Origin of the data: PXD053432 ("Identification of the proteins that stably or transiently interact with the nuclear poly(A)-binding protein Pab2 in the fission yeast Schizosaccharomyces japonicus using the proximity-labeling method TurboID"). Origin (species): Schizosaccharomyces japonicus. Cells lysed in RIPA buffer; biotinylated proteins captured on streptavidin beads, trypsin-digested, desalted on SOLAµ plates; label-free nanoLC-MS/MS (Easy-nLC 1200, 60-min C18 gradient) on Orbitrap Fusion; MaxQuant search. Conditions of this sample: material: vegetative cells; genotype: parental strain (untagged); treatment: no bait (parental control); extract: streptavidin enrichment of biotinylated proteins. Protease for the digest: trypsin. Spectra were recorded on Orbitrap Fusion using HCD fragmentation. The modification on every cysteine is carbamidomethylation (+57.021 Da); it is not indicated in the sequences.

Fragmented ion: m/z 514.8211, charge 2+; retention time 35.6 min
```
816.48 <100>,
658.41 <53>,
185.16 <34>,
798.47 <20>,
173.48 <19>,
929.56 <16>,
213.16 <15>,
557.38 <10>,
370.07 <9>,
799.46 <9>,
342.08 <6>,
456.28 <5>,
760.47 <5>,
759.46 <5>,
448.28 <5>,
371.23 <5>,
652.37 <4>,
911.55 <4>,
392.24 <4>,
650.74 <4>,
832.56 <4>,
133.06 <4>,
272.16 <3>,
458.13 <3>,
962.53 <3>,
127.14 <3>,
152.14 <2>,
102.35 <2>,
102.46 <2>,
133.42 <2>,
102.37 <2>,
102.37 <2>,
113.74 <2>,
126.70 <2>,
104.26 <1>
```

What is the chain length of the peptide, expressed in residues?
Length: 10 residues.

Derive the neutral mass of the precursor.
With 1.00728 as the proton mass, (m/z − 1.00728) × 2 = 1027.628 Da.

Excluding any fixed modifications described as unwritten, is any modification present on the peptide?
No reportable modification.

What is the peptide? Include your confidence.
VLGTPISTLK
Estimated confidence: near certain, 99%

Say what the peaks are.
| m/z | ion |
|---|---|
| 185.16 | a2 |
| 213.16 | b2 |
| 272.16 | internal LGT |
| 371.23 | b4 |
| 448.28 | y4 |
| 456.28 | y9-H2O++ |
| 658.41 | y6 |
| 759.46 | y7 |
| 798.47 | y8-H2O |
| 816.48 | y8 |
| 911.55 | y9-H2O |
| 929.56 | y9 |

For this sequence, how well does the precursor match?
The theoretical m/z is 514.8211, which gives an error of -0.1 ppm.

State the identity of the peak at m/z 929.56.
What appears at m/z 929.56 is y9, namely the last 9 residues (LGTPISTLK), charge 1+.

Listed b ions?
b2 and b4.